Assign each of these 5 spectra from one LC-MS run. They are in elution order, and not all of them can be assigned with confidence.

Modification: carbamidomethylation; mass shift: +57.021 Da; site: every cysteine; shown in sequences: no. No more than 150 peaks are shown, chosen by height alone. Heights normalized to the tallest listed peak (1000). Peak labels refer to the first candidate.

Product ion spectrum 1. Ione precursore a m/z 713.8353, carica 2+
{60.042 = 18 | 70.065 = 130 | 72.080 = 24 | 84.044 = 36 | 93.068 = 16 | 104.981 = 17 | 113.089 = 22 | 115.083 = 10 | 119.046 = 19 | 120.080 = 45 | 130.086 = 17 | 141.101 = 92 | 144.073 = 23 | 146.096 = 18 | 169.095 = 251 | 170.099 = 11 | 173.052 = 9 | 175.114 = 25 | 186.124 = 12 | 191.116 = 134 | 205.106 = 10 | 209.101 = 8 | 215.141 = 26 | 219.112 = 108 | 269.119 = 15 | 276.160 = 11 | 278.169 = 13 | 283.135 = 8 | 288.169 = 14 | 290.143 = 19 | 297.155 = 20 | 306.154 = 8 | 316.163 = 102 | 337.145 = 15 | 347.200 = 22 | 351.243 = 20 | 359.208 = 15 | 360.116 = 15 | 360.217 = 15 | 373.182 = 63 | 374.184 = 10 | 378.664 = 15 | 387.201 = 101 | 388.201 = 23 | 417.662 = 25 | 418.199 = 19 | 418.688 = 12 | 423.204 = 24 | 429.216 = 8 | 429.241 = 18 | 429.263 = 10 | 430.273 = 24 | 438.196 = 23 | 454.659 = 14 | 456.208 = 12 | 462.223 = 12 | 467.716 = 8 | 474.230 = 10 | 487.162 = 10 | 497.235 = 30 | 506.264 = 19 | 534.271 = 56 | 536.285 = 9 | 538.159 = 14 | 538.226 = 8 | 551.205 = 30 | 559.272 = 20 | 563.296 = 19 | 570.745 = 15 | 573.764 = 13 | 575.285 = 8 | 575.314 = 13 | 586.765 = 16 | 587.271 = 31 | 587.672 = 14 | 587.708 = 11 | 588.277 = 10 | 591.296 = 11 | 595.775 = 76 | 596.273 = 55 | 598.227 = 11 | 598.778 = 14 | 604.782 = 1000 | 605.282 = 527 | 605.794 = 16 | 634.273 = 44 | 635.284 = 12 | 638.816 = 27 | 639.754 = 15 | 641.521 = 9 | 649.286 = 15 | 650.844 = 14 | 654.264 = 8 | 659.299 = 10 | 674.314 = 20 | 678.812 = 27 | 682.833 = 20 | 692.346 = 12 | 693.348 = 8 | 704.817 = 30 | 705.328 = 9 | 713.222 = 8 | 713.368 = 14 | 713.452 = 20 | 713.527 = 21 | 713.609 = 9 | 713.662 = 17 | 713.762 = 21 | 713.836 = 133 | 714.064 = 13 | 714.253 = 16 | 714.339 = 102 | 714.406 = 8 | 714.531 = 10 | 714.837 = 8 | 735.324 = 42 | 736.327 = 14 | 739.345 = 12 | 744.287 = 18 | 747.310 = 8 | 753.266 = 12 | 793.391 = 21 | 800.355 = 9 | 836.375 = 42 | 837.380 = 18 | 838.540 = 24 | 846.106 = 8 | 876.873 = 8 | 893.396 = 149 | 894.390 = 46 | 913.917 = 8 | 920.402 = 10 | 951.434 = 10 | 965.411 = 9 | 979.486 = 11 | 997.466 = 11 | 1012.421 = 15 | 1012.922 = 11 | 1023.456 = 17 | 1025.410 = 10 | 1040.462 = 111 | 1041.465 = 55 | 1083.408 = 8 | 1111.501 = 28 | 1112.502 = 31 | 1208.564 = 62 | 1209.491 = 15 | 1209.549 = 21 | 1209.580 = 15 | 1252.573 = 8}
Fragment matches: no assignments
Best candidate: no confident match

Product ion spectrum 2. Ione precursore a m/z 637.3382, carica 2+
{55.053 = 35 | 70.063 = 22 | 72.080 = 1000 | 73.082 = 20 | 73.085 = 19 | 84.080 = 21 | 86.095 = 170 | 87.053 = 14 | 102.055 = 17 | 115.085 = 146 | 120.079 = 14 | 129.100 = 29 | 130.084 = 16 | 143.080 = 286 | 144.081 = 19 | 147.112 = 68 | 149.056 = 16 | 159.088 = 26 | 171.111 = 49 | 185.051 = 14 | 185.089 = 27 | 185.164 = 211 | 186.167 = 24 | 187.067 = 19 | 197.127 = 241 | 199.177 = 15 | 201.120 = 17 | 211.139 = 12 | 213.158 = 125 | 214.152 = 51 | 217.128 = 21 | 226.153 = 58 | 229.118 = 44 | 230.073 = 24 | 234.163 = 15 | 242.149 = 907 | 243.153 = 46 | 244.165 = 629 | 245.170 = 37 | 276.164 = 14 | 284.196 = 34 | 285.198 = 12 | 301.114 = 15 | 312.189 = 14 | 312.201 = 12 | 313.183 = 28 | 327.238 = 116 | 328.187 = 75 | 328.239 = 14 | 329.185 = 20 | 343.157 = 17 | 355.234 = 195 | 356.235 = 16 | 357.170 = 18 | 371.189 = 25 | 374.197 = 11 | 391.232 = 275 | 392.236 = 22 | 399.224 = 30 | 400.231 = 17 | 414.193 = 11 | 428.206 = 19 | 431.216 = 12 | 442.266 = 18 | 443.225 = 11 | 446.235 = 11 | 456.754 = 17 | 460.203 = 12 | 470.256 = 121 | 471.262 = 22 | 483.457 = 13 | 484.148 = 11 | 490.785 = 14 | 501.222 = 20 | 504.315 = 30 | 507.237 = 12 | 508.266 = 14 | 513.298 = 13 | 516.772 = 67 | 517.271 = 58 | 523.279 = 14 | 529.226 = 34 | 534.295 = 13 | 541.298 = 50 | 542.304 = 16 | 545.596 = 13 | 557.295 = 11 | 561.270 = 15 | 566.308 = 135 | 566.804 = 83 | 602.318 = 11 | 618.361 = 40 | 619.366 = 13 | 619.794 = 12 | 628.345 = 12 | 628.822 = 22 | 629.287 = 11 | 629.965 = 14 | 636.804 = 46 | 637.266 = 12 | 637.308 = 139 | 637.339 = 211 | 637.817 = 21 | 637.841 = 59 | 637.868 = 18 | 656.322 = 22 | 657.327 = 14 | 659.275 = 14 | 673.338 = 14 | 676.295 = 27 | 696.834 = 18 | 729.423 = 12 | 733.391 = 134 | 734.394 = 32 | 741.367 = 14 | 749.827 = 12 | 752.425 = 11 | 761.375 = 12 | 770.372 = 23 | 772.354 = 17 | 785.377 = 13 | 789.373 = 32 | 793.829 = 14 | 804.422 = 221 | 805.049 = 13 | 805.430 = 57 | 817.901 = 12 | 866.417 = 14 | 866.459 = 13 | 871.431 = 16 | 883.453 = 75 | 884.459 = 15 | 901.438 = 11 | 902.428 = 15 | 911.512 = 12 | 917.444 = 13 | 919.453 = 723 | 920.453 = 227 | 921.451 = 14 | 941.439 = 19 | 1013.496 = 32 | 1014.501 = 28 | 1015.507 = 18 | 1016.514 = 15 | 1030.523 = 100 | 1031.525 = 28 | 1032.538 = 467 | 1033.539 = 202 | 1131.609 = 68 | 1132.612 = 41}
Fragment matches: 147.112 is y1; 244.165 is y2; 470.256 is y4; 1030.523 is y9; 242.149 is b2; 371.189 is b3; 428.206 is b4; 129.100 is y1-18; 130.084 is y1-17; 226.153 is y2-18; 566.308 is y5-17; 883.453 is y8-18; 1013.496 is y9-17; 507.237 is y9-17^2+; 785.377 is b7-17; 214.152 is a2; 70.063 is P immonium; 84.080 is K-17 immonium; 86.095 is L/I immonium; 87.053 is N immonium; 102.055 is E immonium; 120.079 is F immonium; 243.153 is b2 13C; 245.170 is y2 13C; 471.262 is y4 13C; 884.459 is y8-18 13C; 1014.501 is y9-17 13C; 1015.507 is y9-17 13C2; 1016.514 is y9-17 13C3; 1031.525 is y9 13C
Best candidate: LQEGFNLPEPK isolated at M+2
How sure: 98%

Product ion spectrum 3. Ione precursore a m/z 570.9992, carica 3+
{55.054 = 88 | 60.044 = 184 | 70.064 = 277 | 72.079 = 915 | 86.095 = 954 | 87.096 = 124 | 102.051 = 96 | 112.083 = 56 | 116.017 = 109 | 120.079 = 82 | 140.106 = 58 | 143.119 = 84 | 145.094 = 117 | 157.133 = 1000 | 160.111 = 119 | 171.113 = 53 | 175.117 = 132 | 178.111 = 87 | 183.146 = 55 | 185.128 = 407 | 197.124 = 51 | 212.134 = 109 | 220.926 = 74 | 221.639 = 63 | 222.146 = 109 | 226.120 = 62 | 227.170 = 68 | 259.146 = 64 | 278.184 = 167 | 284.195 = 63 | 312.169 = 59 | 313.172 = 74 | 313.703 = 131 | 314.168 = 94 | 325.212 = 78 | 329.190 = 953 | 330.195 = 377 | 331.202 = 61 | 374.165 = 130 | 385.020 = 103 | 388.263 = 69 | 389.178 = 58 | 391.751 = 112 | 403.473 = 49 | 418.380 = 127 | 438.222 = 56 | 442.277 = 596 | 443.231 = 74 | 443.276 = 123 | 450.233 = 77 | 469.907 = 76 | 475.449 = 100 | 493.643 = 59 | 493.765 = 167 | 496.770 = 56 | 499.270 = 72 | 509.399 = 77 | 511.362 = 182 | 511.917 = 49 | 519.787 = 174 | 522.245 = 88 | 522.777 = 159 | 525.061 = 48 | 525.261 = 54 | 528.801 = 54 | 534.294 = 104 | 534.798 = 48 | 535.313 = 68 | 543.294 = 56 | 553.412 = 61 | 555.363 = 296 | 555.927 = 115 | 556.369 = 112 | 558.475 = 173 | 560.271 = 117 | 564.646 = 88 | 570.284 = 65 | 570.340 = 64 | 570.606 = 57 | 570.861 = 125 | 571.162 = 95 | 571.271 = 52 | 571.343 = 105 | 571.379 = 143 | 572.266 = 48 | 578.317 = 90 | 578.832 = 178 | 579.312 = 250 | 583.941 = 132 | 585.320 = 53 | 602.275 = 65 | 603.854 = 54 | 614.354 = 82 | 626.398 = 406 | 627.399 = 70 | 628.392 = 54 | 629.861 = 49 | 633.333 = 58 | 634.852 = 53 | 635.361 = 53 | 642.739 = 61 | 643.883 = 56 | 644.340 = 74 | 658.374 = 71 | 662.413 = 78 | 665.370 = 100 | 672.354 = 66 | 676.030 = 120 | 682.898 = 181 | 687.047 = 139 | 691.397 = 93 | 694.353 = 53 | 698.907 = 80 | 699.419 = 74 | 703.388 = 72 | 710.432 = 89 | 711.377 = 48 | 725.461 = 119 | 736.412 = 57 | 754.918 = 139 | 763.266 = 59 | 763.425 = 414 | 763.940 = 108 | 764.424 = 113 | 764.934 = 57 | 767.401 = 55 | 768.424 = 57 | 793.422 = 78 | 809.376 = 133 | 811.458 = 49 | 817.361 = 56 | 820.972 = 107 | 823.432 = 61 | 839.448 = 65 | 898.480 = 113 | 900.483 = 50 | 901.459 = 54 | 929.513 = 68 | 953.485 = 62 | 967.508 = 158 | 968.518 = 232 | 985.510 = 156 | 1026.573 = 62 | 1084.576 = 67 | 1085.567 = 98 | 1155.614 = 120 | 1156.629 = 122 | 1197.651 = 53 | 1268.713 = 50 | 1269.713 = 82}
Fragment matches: 175.117 is y1; 929.513 is y7; 1156.629 is y9; 578.832 is y9^2+; 614.354 is y10^2+; 171.113 is b2; 284.195 is b3; 967.508 is b10; 768.424 is b14^2+; 703.388 is b13-17^2+; 143.119 is a2; 72.079 is V immonium; 86.095 is L/I immonium; 968.518 is b10 13C
Best candidate: GILQAAVQGELWRLR isolated at M+1
How sure: 40%

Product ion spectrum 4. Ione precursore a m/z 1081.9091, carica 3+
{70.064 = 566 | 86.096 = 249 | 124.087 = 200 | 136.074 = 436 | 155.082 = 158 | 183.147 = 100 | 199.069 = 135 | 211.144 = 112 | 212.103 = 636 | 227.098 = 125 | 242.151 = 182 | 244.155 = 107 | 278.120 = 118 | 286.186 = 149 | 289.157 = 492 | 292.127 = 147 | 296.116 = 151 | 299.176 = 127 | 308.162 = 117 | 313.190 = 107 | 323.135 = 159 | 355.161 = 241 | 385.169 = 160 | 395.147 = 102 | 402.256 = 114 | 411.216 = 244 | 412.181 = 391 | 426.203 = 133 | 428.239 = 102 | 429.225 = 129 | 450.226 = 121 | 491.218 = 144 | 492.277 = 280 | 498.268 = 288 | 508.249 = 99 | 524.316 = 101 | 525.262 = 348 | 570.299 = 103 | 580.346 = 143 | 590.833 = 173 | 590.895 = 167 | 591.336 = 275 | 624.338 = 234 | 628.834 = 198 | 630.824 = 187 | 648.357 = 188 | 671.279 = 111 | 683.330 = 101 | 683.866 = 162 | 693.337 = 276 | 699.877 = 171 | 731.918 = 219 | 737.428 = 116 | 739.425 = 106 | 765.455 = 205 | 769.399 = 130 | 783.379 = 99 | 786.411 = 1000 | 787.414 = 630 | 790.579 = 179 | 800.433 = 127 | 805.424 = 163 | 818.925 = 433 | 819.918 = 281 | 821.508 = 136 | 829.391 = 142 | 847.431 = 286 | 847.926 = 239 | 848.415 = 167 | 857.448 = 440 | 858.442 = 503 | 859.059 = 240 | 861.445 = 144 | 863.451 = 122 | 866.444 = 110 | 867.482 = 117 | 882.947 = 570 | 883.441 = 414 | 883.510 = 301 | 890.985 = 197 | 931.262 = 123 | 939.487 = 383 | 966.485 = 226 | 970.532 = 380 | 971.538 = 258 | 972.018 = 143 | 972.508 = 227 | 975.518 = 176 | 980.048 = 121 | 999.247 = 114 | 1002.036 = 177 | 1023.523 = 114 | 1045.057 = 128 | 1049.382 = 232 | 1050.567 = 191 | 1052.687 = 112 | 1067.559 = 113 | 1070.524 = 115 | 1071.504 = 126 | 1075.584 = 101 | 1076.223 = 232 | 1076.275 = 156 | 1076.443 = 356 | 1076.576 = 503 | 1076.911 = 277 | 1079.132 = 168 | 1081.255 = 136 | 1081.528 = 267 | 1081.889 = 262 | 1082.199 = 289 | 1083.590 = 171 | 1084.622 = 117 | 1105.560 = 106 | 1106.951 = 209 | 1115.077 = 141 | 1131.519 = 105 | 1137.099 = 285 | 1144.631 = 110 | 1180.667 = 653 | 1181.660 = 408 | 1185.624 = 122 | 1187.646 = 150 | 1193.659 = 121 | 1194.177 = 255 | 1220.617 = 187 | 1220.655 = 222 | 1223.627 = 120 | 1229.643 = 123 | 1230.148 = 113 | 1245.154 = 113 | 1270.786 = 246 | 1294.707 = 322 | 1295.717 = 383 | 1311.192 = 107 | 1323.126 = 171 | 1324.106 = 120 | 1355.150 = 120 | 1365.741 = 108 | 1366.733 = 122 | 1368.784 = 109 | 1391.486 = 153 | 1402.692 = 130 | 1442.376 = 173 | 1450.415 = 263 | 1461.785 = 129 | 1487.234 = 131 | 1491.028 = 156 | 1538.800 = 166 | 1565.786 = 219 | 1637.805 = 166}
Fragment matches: 289.157 is y2; 786.411 is y7; 857.448 is y8; 429.225 is y8^2+; 970.532 is y9; 1180.667 is y11; 590.833 is y11^2+; 1295.717 is y12; 648.357 is y12^2+; 1366.733 is y13; 683.866 is y13^2+; 212.103 is b2; 412.181 is b4; 525.262 is b5; 624.338 is b6; 737.428 is b7; 866.444 is b8; 1050.567 is b10; 1187.646 is b11; 1565.786 is b15; 818.925 is b16^2+; 847.431 is b17^2+; 882.947 is b18^2+; 939.487 is b19^2+; 1229.643 is b25^2+; 769.399 is y7-17; 1461.785 is y14-18; 1245.154 is y25-18^2+; 323.135 is b3-18; 508.249 is b5-17; 628.834 is b12-18^2+; 966.485 is b20-17^2+; 1023.523 is b21-18^2+; 1185.624 is b24-17^2+; 1220.655 is b25-18^2+; 1076.223 is parent-17^3+; 183.147 is internal-PL-28; 211.144 is internal-PL; 242.151 is internal-GAL; 292.127 is internal-AGY; 385.169 is internal-APES; 70.064 is P immonium; 86.096 is L/I immonium; 136.074 is Y immonium; 787.414 is y7 13C; 847.926 is b17^2+ 13C; 971.538 is y9 13C; 1181.660 is y11 13C; 1230.148 is b25^2+ 13C
Best candidate: NPEALVLEAIHSAGYAGALAN[Deamidated]PLLAPESAINR
How sure: 55%
Runners-up: NPEALVLEAIHSAGYAGALANPLLAPESAINR isolated at M+1 35%
A deamidated peptide is hard to tell from a heavier isotope of the unmodified one.

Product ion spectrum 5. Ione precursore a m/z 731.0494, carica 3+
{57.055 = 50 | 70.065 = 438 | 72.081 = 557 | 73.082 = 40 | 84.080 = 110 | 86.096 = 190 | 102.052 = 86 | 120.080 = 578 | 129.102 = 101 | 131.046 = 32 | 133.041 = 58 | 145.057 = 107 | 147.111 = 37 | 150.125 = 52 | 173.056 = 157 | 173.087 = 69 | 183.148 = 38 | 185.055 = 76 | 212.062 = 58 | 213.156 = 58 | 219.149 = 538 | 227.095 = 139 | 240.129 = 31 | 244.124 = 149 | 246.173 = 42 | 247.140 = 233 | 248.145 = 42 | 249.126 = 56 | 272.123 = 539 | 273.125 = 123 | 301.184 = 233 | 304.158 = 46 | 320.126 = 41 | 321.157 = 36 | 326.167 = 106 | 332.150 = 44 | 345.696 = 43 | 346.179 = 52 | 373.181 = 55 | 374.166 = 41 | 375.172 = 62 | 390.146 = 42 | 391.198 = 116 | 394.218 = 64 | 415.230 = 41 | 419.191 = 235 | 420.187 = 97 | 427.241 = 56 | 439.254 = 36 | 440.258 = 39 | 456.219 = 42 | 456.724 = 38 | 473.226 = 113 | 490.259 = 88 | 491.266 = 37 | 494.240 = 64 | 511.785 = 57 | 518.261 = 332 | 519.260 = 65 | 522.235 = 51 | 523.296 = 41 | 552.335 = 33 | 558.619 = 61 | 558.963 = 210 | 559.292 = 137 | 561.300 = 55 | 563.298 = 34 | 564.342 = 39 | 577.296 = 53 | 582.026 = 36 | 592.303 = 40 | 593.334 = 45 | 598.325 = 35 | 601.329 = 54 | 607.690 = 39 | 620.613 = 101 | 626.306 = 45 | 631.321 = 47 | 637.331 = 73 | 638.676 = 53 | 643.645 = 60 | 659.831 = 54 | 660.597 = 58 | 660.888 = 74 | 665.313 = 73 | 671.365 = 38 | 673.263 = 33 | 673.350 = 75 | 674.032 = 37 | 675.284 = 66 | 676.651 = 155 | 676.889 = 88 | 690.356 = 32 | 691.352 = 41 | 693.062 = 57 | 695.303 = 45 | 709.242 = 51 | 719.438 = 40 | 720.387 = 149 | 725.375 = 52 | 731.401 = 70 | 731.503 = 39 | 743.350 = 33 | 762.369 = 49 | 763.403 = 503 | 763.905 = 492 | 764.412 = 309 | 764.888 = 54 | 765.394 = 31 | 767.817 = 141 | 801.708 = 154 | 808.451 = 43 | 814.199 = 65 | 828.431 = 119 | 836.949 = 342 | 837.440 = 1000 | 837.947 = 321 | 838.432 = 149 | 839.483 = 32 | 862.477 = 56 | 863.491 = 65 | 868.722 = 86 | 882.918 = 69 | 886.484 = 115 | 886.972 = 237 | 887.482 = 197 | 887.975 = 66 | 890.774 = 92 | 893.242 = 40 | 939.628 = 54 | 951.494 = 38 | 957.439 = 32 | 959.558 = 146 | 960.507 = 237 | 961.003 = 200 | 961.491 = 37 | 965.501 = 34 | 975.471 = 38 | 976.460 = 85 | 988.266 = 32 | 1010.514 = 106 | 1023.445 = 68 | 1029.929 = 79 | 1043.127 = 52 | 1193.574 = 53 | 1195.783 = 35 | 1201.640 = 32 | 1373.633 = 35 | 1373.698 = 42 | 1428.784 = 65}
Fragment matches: no assignments
Best candidate: none found

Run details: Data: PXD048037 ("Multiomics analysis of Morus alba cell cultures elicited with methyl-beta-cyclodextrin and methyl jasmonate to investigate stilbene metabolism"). The sample material stems from Morus alba. Morus alba cell suspension cultures were elicited with methyl-beta-cyclodextrin plus methyl jasmonate to study stilbene biosynthesis. Elicited and control cultures were sampled over a time course, and label-free proteomics was run at 24, 48 and 72 hours alongside RNA-seq used to reannotate the genome. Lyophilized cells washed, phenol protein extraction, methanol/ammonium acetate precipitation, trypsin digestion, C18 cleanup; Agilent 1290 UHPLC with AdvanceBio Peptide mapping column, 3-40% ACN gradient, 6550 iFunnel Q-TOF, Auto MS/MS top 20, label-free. Experimental condition: material: suspension culture cells; extract: total protein, phenol extraction, tryptic digest; time: 72 h. Peptides were produced with trypsin as the protease. Tandem mass spectra were obtained on 6550 iFunnel Q-TOF LC/MS by means of CID fragmentation.